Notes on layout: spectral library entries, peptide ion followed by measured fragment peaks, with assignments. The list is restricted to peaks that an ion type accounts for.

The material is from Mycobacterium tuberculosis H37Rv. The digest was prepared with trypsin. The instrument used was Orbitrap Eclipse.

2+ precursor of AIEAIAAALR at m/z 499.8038
157.133	100	a2
175.119	36	y1
185.129	35	b2
314.173	20	b3
359.240	15	y3
367.202	7	b4-H2O
385.209	17	b4
430.279	28	y4
614.399	41	y6
685.433	47	y7
814.478	89	y8
Conf.: 0.99

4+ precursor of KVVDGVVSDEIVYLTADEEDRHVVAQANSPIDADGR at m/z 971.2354
136.075	44	Imm-Y
228.170	13	b2
232.140	76	y2
272.124	12	int. VDG
327.240	15	b3
332.109	11	int. SDE
371.192	19	int. VVDG
372.189	16	y7^2
418.205	57	y4
442.267	30	b4
514.766	17	b10^2
533.233	17	y5
571.308	17	b11^2
598.356	30	b6
697.425	22	b7
743.369	71	y7
824.073	12	b22^3
824.408	27	b22^3 13C
830.401	38	y8
853.440	26	y16^2
857.101	13	b23^3
899.487	13	b9
910.950	11	y17^2
944.443	55	y9
956.478	16	b26^3
966.973	13	prec-NH3^4
967.224	17	prec-NH3^4 13C
975.474	12	y18^2
1015.480	49	y10
1028.526	81	b10
1039.995	28	y19^2
1097.508	42	y20^2
1126.517	11	y11-NH3
1133.028	50	y21^2
1141.608	76	b11
1167.085	11	b21^2
1174.543	11	y22-H2O^2
1175.041	27	y22-NH3^2
1183.551	100	y22^2
1214.578	37	y12
1235.611	10	b22^2
1236.111	21	b22^2 13C
1240.092	41	y23^2
1313.117	19	y24-NH3^2
1313.631	34	y13
1321.627	50	y24^2
1371.162	21	y25^2
1403.738	13	b13
Conf.: 0.99